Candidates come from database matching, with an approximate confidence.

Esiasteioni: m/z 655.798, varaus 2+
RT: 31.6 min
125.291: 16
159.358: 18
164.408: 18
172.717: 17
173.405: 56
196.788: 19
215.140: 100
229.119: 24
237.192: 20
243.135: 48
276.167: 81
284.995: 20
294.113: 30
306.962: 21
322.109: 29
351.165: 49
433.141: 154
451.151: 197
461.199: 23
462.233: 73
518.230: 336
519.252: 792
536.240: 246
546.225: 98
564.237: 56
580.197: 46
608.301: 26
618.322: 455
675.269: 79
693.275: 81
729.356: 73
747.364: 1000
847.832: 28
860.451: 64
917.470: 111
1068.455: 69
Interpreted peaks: {"y2": 276.167, "y4": 462.233, "y5": 519.252, "y6": 618.322, "y7": 747.364, "y8": 860.451, "y9": 917.470, "y10": 1068.455, "b2": 243.135, "b4": 451.151, "b5": 564.237, "b6": 693.275, "y7-H2O": 729.356, "b4-H2O": 433.141, "b5-H2O": 546.225, "b6-H2O": 675.269, "a2": 215.140, "a5": 536.240, "internal EV": 229.119, "internal LC[Trioxidation]G": 322.109}
Match: ELC[Trioxidation]GIEVGGETR
Estimated confidence: 90%
Modified residues: trioxidation on C3
Elemental formula: C51H87N15O23S
Calculated monoisotopic mass: 1309.5820 Da
Matched intensity: 84%
Backbone bonds with an ion: 8 of 11
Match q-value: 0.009
Protein: Aspartyl/asparaginyl beta-hydroxylase (FEAC_21390, A0A0D8FS92)
Protein positions: 182-193
Taxon: Ferrimicrobium acidiphilum
Observed mass: 1309.581 Da
Stretches of unproven order: E1-L2, G9-E10, T11-R12

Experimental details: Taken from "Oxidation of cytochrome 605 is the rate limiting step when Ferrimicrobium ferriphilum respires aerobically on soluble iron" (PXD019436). The origin of the sample is Ferrimicrobium acidiphilum DSM 19497. Conditions of this sample: strain: DSM 19497; material: cells. The sample was digested using trypsin. The instrument in this experiment was Orbitrap Fusion; ions were fragmented by HCD.